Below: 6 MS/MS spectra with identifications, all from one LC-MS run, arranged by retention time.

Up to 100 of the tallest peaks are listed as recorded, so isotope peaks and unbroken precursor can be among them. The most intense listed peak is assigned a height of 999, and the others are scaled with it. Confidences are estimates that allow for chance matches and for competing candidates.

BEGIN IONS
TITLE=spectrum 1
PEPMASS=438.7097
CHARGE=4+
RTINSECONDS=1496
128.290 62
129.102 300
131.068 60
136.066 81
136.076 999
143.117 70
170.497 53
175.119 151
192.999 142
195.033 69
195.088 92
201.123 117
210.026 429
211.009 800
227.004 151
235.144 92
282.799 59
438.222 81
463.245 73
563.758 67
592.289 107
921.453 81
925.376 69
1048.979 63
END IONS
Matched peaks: 136.076 = Imm-Y | 175.119 = y1+ | 592.289 = y4+ | 195.088 = b2+ | 921.453 = y7+ | 463.245 = y3+
Best match: GHNPYYVESIEC(cam)KR - 90%
Theoretical neutral mass: 1750.8097 Da
Mass error: -0.0 ppm
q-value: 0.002
Measured neutral mass: 1750.810 Da

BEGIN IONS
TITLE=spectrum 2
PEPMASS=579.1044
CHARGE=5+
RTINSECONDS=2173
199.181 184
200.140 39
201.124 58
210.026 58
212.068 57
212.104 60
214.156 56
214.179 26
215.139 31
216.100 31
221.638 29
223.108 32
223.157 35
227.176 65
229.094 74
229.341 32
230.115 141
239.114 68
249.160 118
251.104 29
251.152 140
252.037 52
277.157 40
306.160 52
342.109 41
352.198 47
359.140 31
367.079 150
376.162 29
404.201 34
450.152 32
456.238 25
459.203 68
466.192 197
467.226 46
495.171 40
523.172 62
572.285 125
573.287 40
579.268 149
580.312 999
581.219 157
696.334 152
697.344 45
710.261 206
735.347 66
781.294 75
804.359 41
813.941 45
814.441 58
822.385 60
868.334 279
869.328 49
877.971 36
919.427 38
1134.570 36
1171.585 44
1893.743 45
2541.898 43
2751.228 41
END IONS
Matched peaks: 696.334 = y5+ | 572.285 = b5+ | 814.441 = y13++ M+1 | 467.226 = y3+ | 697.344 = y5+ M+1 | 813.941 = y13++ | 1171.585 = y9+ | 573.287 = b5+ M+1 | 877.971 = y14++
Best match: LGYTHLYSTTQISVRPLQHTQYER - 90%
Theoretical neutral mass: 2890.4726 Da
Mass error: +4.5 ppm
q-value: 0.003
Measured neutral mass: 2890.486 Da

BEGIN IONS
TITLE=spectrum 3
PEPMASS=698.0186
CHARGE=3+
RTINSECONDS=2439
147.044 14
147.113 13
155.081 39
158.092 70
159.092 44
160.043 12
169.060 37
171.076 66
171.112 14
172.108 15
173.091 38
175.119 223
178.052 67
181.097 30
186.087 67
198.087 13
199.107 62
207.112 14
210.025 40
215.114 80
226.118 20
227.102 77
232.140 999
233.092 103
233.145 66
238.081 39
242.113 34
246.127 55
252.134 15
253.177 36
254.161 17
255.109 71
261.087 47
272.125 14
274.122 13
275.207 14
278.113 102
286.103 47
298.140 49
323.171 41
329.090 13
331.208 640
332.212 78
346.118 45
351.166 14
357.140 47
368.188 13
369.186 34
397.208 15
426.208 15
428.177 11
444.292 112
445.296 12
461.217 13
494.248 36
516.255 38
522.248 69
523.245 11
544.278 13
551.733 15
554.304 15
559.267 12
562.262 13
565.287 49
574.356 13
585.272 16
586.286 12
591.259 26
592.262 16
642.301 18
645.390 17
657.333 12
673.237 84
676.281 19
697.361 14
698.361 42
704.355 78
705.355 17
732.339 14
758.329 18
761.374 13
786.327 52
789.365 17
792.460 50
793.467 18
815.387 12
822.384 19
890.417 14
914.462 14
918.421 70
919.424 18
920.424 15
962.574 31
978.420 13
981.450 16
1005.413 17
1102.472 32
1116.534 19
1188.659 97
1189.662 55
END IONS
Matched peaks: 1188.659 = y11+ | 158.092 = a2+ | 186.087 = b2+ | 1189.662 = y11+ M+1 | 792.460 = y7+ | 346.118 = b3+ | 169.060 = b2-NH3+ | 962.574 = y9+ | 793.467 = y7+ M+1 | 645.390 = y6+ | 275.207 = y2+ | 147.113 = y1+ | 329.090 = b3-NH3+ | 574.356 = y5+
Best match: ANC(cam)IDSTAAPEAVFAAEVKK - 90%
Theoretical neutral mass: 2091.0307 Da
Mass error: +1.6 ppm
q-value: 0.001
Measured neutral mass: 2091.034 Da

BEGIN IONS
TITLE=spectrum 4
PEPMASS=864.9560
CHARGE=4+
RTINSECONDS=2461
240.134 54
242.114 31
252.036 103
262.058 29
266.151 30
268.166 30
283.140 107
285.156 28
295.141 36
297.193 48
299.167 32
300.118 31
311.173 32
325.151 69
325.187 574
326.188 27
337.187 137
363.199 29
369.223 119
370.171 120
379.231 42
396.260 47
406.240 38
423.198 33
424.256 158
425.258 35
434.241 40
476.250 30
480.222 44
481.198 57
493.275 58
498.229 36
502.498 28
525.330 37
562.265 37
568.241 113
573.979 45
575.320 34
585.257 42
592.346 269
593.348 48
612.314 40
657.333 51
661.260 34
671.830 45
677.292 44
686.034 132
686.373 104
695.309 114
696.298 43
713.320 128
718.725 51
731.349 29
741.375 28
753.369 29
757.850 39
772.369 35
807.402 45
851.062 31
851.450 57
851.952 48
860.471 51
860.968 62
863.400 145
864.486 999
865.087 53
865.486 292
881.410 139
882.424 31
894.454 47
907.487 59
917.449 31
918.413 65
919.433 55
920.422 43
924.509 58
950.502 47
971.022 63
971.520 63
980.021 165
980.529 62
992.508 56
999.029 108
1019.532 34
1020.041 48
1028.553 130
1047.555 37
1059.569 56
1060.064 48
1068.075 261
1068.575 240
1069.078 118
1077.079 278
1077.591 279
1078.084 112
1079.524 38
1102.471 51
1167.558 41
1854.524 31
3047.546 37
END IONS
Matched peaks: 325.187 = int(PLN) | 1077.079 = y20++ | 592.346 = int(PAPLNV) | 1068.075 = y20-H2O++ | 1068.575 = y20-H2O++ M+1 | 980.021 = y18++ | 424.256 = int(PLNV) | 881.410 = b9+ | 337.187 = int(PPAA) | 686.034 = y19+++ | 1028.553 = y19++ | 713.320 = b7+ | 370.171 = b4+ | 369.223 = y3+ | 1069.078 = y20-H2O++ M+2 | 695.309 = b7-H2O+ | 283.140 = int(GPQ) | 686.373 = y19+++ M+1 | 971.022 = y18-H2O++ | 971.520 = y18-H2O++ M+1 | 980.529 = y18++ M+1 | 860.968 = y15++ M+1 | 907.487 = y7-NH3+ | 493.275 = int(PAPLN) | 924.509 = y7+ | 481.198 = b5-NH3+ | 240.134 = int(PAA) | 860.471 = y15++ | 1020.041 = y19-NH3++ | 593.348 = int(PAPLNV) M+1 | 573.979 = y15+++ | 480.222 = b5-H2O+ | 696.298 = b7-NH3+ | 379.231 = int(PAPL) | 585.257 = b6+ | 434.241 = int(PPPAA) | 498.229 = b5+ | 425.258 = int(PLNV) M+1 | 311.173 = int(NVP) | 242.114 = int(SGP) | 268.166 = int(APV) | 266.151 = int(PAP) | 363.199 = int(PPPA) | 326.188 = int(PLN) M+1
Best match: QSGPQSQPAPLNVPPPAAPVLGTVNDENRRPPR - 90%
Theoretical neutral mass: 3455.8022 Da
Mass error: -2.1 ppm
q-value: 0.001
Measured neutral mass: 3455.795 Da

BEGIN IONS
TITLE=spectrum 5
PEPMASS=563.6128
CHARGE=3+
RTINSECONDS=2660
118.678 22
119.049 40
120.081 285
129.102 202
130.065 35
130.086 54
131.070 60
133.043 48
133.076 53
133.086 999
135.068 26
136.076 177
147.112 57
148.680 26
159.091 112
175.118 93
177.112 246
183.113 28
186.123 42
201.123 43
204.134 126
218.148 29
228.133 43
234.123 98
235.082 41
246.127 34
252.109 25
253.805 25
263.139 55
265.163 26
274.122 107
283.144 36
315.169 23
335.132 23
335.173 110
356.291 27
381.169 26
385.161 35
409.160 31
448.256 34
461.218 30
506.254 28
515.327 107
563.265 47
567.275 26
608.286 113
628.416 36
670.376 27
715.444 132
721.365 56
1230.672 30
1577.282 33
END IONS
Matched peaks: 120.081 = Imm-F | 129.102 = y1-H2O+ | 204.134 = y2+ | 608.286 = y5+ | 335.173 = y3+ | 234.123 = a2+ | 147.112 = y1+ | 721.365 = y6+ | 130.086 = y1-NH3+ | 133.043 = Imm-C(cam) | 186.123 = y2-H2O+ | 448.256 = y4+
Best match: NFNHINVELC(cam)LMGK - 90%
Theoretical neutral mass: 1687.8174 Da
Mass error: -0.5 ppm
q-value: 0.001
Measured neutral mass: 1687.817 Da

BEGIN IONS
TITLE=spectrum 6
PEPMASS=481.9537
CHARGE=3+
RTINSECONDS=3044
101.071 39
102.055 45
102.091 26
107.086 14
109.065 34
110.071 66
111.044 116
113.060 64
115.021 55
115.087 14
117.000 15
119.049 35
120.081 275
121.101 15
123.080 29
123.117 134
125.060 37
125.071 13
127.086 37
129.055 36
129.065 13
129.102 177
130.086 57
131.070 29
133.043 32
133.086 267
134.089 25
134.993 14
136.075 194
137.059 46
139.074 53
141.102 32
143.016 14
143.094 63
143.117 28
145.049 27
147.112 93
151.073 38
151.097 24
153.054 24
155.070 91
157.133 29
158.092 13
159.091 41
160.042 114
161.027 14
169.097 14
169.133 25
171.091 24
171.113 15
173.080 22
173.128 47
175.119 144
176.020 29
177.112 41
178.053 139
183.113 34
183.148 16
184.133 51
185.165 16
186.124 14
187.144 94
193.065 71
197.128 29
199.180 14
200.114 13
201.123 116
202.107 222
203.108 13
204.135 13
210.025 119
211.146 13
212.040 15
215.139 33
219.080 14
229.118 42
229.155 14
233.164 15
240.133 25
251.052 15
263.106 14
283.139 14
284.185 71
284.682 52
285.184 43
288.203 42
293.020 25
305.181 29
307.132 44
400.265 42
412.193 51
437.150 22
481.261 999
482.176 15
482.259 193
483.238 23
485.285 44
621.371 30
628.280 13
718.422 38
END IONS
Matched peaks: 175.119 = y1+ | 288.203 = y2+ | 621.371 = y11++ | 158.092 = y1-NH3+
Best match: TTVPPPRGPRPLR - 90%
Theoretical neutral mass: 1442.8470 Da
Mass error: -5.4 ppm
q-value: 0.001
Measured neutral mass: 1442.839 Da

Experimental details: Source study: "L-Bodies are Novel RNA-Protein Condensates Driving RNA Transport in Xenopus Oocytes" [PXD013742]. Sample species: Xenopus laevis. The study isolates L-bodies, RNA-protein condensates involved in RNA localization in Xenopus oocytes, and characterizes their proteome. Cross-linked stage II oocyte lysate was separated by size-exclusion chromatography, and void-volume fraction pools were immunoprecipitated with antibodies against an hnRNP protein or Staufen, or with control IgG, for LC-MS/MS. Experimental condition: material: oocyte lysate, cross-linked, size-exclusion void-volume fractions; time: stage II oocyte; treatment: control IgG immunoprecipitation. Protein cleavage by trypsin. The experiment used Q Exactive as its mass spectrometer.